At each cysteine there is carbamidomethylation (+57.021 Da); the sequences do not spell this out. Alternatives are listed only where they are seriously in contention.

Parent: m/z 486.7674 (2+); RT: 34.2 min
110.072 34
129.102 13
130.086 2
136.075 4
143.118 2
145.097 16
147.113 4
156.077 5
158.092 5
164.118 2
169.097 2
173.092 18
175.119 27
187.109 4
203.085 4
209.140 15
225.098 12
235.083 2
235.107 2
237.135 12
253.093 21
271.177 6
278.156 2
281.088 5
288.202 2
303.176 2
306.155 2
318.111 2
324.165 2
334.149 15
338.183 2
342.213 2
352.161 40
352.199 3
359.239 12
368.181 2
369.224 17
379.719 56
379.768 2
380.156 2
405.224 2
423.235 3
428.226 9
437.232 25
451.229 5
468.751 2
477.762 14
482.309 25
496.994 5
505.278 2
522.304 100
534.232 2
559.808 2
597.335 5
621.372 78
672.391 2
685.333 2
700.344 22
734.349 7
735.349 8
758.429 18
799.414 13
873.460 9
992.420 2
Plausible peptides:
#1 VDHVYAIR, 0.99
Elemental formula: C44H69N13O12
Bond coverage: 7 of 7
Neutral mass: 971.520 Da
Assigned peaks: 522.304 -> y4+; 621.372 -> y5+; 379.719 -> y6++; 352.161 -> b3+; 110.072 -> immonium H; 175.119 -> y1+; 437.232 -> y7++; 253.093 -> internal DH; 758.429 -> y6+; 334.149 -> b3-H2O+; 209.140 -> internal HV-CO; 477.762 -> prec-H2O++; 237.135 -> internal HV; 359.239 -> y3+; 225.098 -> internal DH-CO; 873.460 -> y7+; 428.226 -> y7-H2O++; 271.177 -> y2-NH3+; 158.092 -> y1-NH3+; 451.229 -> b4+; 136.075 -> immonium Y; 187.109 -> a2+; 423.235 -> a4+; 342.213 -> y3-NH3+; 685.333 -> b6+; 288.202 -> y2+; 505.278 -> y4-NH3+; 235.107 -> internal YA; 324.165 -> a3+

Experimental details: Taxon: Homo sapiens. Note that fragmentation was by HCD.